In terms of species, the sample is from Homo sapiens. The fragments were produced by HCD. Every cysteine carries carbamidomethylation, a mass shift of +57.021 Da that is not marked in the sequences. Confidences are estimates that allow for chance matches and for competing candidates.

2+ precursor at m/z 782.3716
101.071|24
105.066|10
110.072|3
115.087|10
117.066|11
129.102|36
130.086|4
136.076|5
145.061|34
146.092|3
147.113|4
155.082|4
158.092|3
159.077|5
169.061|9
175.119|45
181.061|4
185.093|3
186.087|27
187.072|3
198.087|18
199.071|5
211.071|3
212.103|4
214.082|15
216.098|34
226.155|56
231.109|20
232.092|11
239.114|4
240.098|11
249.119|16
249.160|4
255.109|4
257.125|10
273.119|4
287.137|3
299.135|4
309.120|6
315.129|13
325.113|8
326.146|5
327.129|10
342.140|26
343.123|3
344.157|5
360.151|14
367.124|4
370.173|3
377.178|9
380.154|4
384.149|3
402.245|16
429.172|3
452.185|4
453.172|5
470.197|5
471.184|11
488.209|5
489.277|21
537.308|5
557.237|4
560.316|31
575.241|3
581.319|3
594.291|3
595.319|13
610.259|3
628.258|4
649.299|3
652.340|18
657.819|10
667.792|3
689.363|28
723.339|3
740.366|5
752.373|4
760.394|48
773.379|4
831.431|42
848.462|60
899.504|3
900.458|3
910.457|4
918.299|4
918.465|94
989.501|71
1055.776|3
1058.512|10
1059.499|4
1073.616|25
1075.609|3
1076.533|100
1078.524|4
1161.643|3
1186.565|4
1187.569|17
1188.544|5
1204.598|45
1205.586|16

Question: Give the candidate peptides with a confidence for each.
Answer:
- SGSQQSASAAEASGGLR (prob. 0.99)

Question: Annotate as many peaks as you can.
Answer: {"101.07": "immonium Q", "117.07": "a2", "145.06": "b2", "158.09": "y1-NH3", "159.08": "int SA", "175.12": "y1", "198.09": "int SQ-H2O", "214.08": "b3-H2O", "216.10": "int SQ", "232.09": "b3", "255.11": "int GSQ-H2O", "257.13": "int QQ", "273.12": "int GSQ", "287.14": "int QSA", "326.15": "int SQQ-H2O", "342.14": "b4-H2O", "343.12": "b4-NH3", "344.16": "int SQQ", "360.15": "b4", "402.25": "y4", "470.20": "b5-H2O", "471.18": "b5-NH3", "488.21": "b5", "489.28": "y5", "560.32": "y6", "575.24": "b6", "594.29": "y13-NH3++", "657.82": "y14-H2O++", "689.36": "y7", "760.39": "y8", "831.43": "y9", "900.46": "y10-H2O", "918.47": "y10", "989.50": "y11", "1058.51": "y12-H2O", "1059.50": "y12-NH3", "1076.53": "y12", "1187.57": "y13-NH3", "1204.60": "y13"}
Further peaks fit a co-eluting peptide: ANESSPKPVGPPPER [z=2] - b2 186.09, b3 315.13, y5 595.32, y6 652.34, y8 848.46, b9 910.46, y10 1073.62